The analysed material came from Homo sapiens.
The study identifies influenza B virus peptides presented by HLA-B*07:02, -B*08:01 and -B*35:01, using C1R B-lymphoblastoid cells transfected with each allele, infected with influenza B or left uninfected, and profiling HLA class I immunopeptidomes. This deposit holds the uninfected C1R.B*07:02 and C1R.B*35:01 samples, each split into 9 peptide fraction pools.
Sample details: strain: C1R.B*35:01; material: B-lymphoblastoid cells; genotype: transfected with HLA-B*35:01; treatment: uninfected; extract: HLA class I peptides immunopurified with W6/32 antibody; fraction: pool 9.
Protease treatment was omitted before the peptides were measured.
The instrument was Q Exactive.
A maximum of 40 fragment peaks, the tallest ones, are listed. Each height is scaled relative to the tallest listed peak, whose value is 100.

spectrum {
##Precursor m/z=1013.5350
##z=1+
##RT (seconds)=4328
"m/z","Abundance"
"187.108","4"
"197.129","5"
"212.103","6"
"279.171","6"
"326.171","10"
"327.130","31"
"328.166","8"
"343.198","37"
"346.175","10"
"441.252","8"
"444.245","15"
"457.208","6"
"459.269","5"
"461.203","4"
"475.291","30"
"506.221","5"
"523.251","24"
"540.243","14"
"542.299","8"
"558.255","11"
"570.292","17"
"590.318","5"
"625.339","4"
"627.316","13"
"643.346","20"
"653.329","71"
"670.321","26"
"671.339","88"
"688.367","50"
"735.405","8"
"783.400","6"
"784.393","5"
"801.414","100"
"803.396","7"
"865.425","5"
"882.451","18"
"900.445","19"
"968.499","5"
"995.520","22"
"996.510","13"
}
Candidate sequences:
1) LPDPFTPNL, 99%
PTMs: none; Calculated mass: 1012.5229 Da; Precursor error: +4.7 ppm; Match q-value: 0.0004; Protein match: CCR4-NOT transcription complex subunit 1 (CNOT1, A5YKK6); Protein's organism: Homo sapiens; Precursor neutral mass: 1012.528 Da
Labelled peaks:
- 212.103: internal PN
- 326.171: b3
- 328.166: internal PFT-18
- 343.198: y3
- 346.175: internal PFT
- 444.245: y4
- 457.208: internal PDPF
- 461.203: internal DPFT
- 542.299: a5
- 558.255: internal PDPFT
- 570.292: b5
- 643.346: a6
- 653.329: b6-18
- 671.339: b6
- 688.367: y6
- 803.396: y7
- 900.445: y8
- 995.520: precursor-18
- 996.510: precursor-17